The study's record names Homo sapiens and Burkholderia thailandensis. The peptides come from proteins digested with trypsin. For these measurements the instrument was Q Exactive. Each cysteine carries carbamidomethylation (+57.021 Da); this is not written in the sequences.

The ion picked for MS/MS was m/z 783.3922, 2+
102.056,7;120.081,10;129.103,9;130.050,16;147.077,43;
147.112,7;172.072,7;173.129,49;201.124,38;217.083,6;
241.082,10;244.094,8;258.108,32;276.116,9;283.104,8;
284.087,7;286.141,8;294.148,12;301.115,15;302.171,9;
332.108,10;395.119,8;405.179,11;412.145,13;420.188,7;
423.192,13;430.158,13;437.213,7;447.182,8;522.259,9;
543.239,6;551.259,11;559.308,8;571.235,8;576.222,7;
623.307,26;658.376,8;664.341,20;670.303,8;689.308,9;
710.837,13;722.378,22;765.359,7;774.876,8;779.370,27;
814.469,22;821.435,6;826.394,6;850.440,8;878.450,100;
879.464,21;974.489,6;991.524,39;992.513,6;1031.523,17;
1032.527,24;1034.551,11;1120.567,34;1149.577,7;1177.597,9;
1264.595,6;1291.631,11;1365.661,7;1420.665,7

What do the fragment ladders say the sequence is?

Converting the precursor at m/z 783.3922 (2+) to neutral mass gives 1564.770 Da.

The y series goes from the C-terminus, and its starting value is water plus a proton (19.018):
y1 147.112: +128.094 = K
y2 294.148: +147.036 = M(+15.99)
y3 423.192: +129.044 = E
y4 522.259: +99.067 = V
y5 623.307: +101.048 = T
y6 722.378: +99.071 = V
y7 821.435: +99.057 = V
y8 878.450: +57.015 = G
y? 1034.551: +156.101 = a gap that may be R, or G + V (this step gives no order)
y? 1149.577: +115.026 = D
y? 1264.595: +115.018 = D
y? 1365.661: +101.066 = T
Remaining mass between the last y ion and MH+: 200.12 = a gap that may be L/I + S, or T + V (this step gives no order)

b ions: N-terminus first, starting mass one proton (1.007):
b2 201.124: +200.117 = a gap that may be L/I + S, or T + V (this step gives no order)
b3 302.171: +101.047 = T

Sequence with mass gaps: [200.117 Da]TDD[156.101 Da]GVVTVEM(+15.99)K.

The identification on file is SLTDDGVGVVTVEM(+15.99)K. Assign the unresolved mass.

Gap 200.117 -> SL (200.116)
Gap 156.101 -> GV (156.090)
The whole peptide comes to 1564.765 Da, against 1564.770 measured.

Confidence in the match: very strong
Matched peaks:
- imm. E, 102.06
- y1-H2O, 129.10
- y1, 147.11
- a2, 173.13
- b2, 201.12
- y2, 294.15
- b3, 302.17
- internal-TDD, 332.11
- y3-H2O, 405.18
- y3, 423.19
- y4, 522.26
- y5-CH4SO, 559.31
- b6-H2O, 571.24
- y5, 623.31
- y6-CH4SO, 658.38
- b7-H2O, 670.30
- y6, 722.38
- prec-NH3++, 774.88
- y8-CH4SO, 814.47
- y7, 821.44
- b9-H2O, 826.39
- y8, 878.45
- y10, 1034.55
- y11, 1149.58
- y12, 1264.60
- y13, 1365.66